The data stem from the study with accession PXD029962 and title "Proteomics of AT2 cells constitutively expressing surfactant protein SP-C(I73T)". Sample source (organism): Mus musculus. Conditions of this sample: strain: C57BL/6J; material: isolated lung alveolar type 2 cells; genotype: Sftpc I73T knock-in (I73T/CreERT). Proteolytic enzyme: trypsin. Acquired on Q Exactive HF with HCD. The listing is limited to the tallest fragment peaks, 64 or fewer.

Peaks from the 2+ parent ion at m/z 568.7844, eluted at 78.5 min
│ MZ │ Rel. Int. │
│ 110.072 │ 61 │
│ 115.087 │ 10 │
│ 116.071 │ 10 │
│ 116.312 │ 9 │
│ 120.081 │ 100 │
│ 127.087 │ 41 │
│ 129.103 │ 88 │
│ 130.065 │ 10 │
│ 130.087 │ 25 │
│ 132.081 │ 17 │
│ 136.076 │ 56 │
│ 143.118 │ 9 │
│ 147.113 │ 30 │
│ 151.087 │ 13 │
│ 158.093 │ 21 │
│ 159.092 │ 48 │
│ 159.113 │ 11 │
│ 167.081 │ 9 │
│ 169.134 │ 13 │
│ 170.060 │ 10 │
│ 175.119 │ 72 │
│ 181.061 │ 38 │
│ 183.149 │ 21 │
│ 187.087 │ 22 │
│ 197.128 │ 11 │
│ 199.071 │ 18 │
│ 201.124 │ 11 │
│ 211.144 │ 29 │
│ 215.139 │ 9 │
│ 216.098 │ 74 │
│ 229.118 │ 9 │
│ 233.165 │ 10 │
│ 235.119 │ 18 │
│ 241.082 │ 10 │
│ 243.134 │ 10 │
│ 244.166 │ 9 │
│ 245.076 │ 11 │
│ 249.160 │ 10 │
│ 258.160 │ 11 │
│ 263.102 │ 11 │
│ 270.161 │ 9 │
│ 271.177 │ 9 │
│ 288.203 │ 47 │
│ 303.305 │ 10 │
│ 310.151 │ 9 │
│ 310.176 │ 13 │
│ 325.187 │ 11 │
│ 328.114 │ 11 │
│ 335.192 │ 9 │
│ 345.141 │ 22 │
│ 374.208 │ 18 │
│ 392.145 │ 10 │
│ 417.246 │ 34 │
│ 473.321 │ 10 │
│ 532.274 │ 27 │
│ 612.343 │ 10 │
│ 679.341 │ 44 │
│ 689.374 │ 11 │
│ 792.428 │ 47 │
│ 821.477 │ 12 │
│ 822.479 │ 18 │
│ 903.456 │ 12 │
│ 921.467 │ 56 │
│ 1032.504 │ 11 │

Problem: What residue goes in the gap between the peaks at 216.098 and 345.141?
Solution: The step is 129.043; glutamate (E) has residue mass 129.043 and matches it.

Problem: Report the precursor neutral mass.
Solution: 1135.554 Da, the result of (m/z minus 1.00728) times 2.

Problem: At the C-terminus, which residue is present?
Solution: The residue is arginine (R).

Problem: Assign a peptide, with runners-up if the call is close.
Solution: SQELFDEIR
P(correct): 99%

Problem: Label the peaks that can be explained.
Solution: 120.081 Imm-F | 216.098 b2+ | 175.119 y1+ | 921.467 y7+ | 792.428 y6+ | 288.203 y2+ | 679.341 y5+ | 417.246 y3+ | 532.274 y4+ | 345.141 b3+ | 158.093 y1-NH3+ | 199.071 b2-NH3+ | 903.456 y7-H2O+ | 245.076 int DE | 328.114 b3-NH3+ | 263.102 int FD | 1032.504 y8-NH3+ | 392.145 int FDE | 243.134 int EL | 215.139 int EL-CO | 271.177 y2-NH3+

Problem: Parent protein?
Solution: Glucocorticoid receptor (Nr3c1, P06537), residues 697 to 705.

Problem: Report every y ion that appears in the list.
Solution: y1, y2, y3, y4, y5, y6 and y7.

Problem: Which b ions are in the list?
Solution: b2 and b3.